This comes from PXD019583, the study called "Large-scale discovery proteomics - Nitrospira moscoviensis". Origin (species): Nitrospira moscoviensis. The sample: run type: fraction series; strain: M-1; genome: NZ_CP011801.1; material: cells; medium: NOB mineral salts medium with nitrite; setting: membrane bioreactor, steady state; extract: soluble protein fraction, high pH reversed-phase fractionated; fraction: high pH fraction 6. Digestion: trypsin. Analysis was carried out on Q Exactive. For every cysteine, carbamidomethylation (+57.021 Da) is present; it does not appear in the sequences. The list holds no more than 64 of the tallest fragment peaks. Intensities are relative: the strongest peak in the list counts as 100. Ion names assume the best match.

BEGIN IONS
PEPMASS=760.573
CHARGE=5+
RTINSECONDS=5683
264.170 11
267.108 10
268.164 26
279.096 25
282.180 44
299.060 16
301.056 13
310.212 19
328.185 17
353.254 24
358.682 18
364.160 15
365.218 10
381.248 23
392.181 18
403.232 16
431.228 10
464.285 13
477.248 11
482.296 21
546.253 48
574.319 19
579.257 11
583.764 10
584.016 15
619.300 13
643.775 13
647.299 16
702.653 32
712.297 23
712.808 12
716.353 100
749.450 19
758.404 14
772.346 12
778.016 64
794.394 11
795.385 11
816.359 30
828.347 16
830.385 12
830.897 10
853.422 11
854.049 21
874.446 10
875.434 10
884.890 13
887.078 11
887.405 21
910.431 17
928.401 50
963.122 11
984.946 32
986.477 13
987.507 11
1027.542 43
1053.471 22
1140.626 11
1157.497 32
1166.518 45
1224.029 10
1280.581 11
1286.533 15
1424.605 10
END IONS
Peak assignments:
ion	m/z
y3+ +LDR	403.23
y5+ +SE	619.30
y6+ +P	716.35
y6++	358.68
y7+ +H	853.42
y8+ +G	910.43
y10+ +SC	1157.50
y10++	579.26
y11+ +E	1286.53
y11++	643.78
y12++ +H	712.30
y14++ +TM	828.35
y15++ +L	884.89
y16++ +S	928.40
y17++ +L	984.95
y18++ +H	1053.47
y18+++	702.65
y20++ +PE	1166.52
y20+++	778.02
y21++ +D	1224.03
y21+++	816.36
y22++ +L	1280.58
y22+++	854.05
y23+++ +V	887.08
y25+++ +DL	963.12
b3+ +APL	282.18
b4+ +V	381.25
b5+ +T	482.30
b8+ +PGL	749.45
b10+ +YD	1027.54
b11+ +L	1140.63
b3-H2O+	264.17
b5-H2O+	464.29
a4+	353.25
internal-EH	267.11
internal-PGL	268.16
internal-YD	279.10
internal-PLV	310.21
internal-DLV	328.19
internal-PEH	364.16
internal-LYD	392.18
internal-PGLY	431.23
internal-PGLYD	546.25
y23+++ iso1	887.41
First choice: APLVTPGLYDLVLDPEHLSLTMHESCGHPSELDR, high, 99%
Modified residues: only the fixed ones; Matched intensity: 81%; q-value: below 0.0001; Observed mass: 3797.829 Da; Order not fixed by the main ion series: A1-L3, P6-L8, P15-E16, T21-M22, S25-C26, S30-E31, L32-R34